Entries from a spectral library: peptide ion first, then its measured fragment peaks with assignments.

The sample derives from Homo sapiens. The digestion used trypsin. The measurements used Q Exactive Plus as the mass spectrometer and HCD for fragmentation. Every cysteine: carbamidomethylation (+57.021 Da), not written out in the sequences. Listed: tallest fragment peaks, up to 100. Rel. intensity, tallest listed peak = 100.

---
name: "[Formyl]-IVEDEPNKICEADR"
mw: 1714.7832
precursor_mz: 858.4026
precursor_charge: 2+
peak_mz: [100.945,101.071,102.055,110.072,110.663,111.632,120.080,123.670,129.102,130.086,136.075,138.055,147.113,175.119,209.389,212.103,213.160,215.572,216.134,217.082,218.745,222.468,226.119,229.117,241.082,241.154,244.164,245.076,246.180,248.564,282.145,287.804,323.170,340.198,344.146,357.208,361.183,370.195,374.119,467.219,485.224,490.226,535.258,551.766,607.286,650.258,651.246,674.300,700.423,719.377,738.309,743.331,763.341,787.865,811.406,848.418,849.402,849.887,850.382,891.427,917.461,928.415,1005.482,1029.464,1102.525,1231.562,1346.588,1475.635]
rel_int: [6,13,26,15,7,7,13,7,33,15,16,8,28,64,6,16,10,6,12,11,8,8,8,15,10,74,8,22,11,8,9,7,7,26,22,8,25,16,10,9,14,12,10,40,36,49,13,10,8,10,9,14,46,9,11,15,14,21,27,19,15,9,12,9,100,21,14,15]
annotation: [null,null,"Imm-E",null,null,null,null,null,null,null,null,null,null,"y1",null,"internal PN","a2",null,null,"internal ED-28",null,null,null,"internal VE",null,"b2",null,"internal ED",null,null,null,null,null,"internal PNK","internal VED",null,"y3","b3","internal EDE","b4-18","b4","y4",null,"y9(2+)","y10-18(2+)","y5",null,null,null,null,null,null,"y6","y13(2+)",null,null,"precursor-18(2+)","precursor-17(2+)","precursor-17(2+)+i","y7",null,null,"y8",null,"y9","y10","y11","y12"]
Posterior probability: 0.85

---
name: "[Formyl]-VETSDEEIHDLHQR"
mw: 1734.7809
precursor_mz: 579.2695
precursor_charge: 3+
peak_mz: [100.076,101.071,102.055,110.071,114.091,120.081,128.070,129.102,130.050,130.086,136.076,143.118,147.113,161.092,171.076,171.113,173.128,175.119,181.133,185.092,187.144,189.087,195.076,197.128,201.123,203.067,213.088,215.139,217.082,226.118,227.102,229.118,231.098,239.102,241.081,243.134,244.130,244.166,245.076,246.181,251.150,253.092,257.113,259.093,261.156,303.177,304.114,312.155,315.203,320.124,330.166,332.109,340.149,358.160,366.177,373.171,374.119,403.206,427.182,433.156,440.236,459.748,461.151,514.267,515.264,524.270,544.344,547.282,548.287,553.321,567.257,573.260,588.790,617.324,646.304,660.353,668.347,673.394,680.812,689.821,731.357,740.347,775.395,786.476,787.440,788.389,795.858,800.287,805.405,807.403,875.462,915.510,916.477,918.490,927.369,929.487,959.462,1045.517,1047.527,1048.526]
rel_int: [25,11,100,37,8,11,12,67,24,15,17,5,29,4,8,6,12,33,4,6,8,6,4,8,13,9,8,29,5,12,5,9,4,6,9,21,6,5,11,5,5,7,32,12,8,18,5,8,7,17,5,7,12,5,4,7,12,42,5,5,27,16,9,5,15,12,7,12,16,38,7,5,19,5,17,5,57,7,5,33,6,22,7,11,9,5,6,5,59,6,4,10,17,18,5,6,6,9,6,6]
annotation: ["a1","Imm-Q","Imm-E","Imm-H",null,null,"b1",null,null,null,null,null,null,"internal TS-28","internal TS-18",null,null,"y1",null,null,null,"internal TS",null,null,null,"internal SD","internal ET-18","internal EI-28","internal DE-28",null,null,"a2","internal ET","b2-18","internal EE-18","internal EI",null,null,"internal DE",null,"internal IH","internal HD","b2","internal EE",null,"y2","internal TSD",null,null,null,"a3","internal SDE","b3-18","b3","internal IHD",null,"internal DEE","y6(2+)","b4-18","internal ETSD","y3","y7(2+)","internal SDEE",null,"y8-18(2+)","y8(2+)",null,null,null,"y4",null,"precursor-18(3+)","y9(2+)",null,"y10(2+)",null,"y5",null,"y11-18(2+)","y11(2+)",null,"y12(2+)",null,null,null,null,"y13-18(2+)","b7-18","y6",null,null,null,null,"y7",null,null,null,null,"y8","y8+i"]
Posterior probability: 0.85